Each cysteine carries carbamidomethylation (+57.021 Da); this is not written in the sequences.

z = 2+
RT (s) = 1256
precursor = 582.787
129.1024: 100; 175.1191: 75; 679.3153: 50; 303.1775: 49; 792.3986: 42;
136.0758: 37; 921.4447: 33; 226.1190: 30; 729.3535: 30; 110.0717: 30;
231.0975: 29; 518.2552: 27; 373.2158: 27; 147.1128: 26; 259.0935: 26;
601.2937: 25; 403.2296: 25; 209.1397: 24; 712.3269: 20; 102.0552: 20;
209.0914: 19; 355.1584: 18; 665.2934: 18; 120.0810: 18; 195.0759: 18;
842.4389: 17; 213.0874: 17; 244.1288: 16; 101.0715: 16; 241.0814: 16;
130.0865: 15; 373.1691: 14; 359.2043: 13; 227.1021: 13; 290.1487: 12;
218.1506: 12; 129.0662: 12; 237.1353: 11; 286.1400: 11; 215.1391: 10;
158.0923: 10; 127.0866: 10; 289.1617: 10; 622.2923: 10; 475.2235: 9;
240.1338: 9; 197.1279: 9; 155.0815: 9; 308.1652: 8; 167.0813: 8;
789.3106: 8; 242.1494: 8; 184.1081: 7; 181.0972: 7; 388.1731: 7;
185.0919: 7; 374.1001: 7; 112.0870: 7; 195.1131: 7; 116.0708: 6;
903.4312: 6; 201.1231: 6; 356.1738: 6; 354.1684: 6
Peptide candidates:
#1 DKELGFGDGAR (very high)
PTMs: none | Intensity explained: 37% | Bond coverage: 7 of 10 | Protein match: HIT domain-containing protein (PTTT1_LOCUS40419, A0A8J9SCT8) | Protein positions: 136-146
Peak labels: 175.12 = y1; 679.32 = y7; 303.18 = y3; 792.40 = y8; 921.44 = y9; 226.12 = b2-H2O; 729.35 = b7-H2O; 102.06 = imm(E); 355.16 = b3-H2O; 120.08 = imm(F); 244.13 = b2; 373.17 = b3; 227.10 = b2-NH3; 158.09 = y1-NH3; 622.29 = y6; 475.22 = y5; 112.09 = imm(R-NH3); 903.43 = y9-H2O

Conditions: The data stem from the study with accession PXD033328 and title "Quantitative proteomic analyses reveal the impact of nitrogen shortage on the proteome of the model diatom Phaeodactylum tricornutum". Derived from Phaeodactylum tricornutum. Sample details: strain: Pt1 CCMP2561; material: cells; time: 7 days. Digestion: trypsin. MS instrument: Q Exactive HF | fragmentation: HCD.